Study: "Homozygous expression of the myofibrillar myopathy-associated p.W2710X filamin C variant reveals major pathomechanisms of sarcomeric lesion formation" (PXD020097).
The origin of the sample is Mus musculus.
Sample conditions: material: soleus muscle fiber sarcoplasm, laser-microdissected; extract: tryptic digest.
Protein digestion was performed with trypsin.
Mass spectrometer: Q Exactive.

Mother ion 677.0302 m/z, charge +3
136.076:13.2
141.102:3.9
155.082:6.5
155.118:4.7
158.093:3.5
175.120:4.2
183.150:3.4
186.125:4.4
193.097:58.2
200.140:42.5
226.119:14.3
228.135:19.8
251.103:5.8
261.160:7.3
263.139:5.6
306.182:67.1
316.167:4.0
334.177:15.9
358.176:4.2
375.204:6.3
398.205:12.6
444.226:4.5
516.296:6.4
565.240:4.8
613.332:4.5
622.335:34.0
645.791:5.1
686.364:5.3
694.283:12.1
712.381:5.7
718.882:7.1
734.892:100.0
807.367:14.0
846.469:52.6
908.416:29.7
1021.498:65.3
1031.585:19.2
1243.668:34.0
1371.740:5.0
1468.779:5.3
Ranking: {"NLFSVPGAPDK[+57.0215]PTVSSVTR": 0.40}
Measured neutral mass: 2028.069 Da
Matched peaks: 175.120 (y1); 846.469 (y8); 1031.585 (y9); 516.296 (y9++); 1243.668 (y11); 622.335 (y11++); 686.364 (y13++); 1468.779 (y14); 734.892 (y14++); 228.135 (b2); 375.204 (b3); 158.093 (y1-NH3); 613.332 (y11-H2O++); 358.176 (b3-NH3); 444.226 (b4-H2O); 200.140 (a2); 155.082 (internal PG); 226.119 (internal PGA); 261.160 (internal LF); 316.167 (internal FSV-H2O); 334.177 (internal FSV); 398.205 (internal PDK[+57.0215])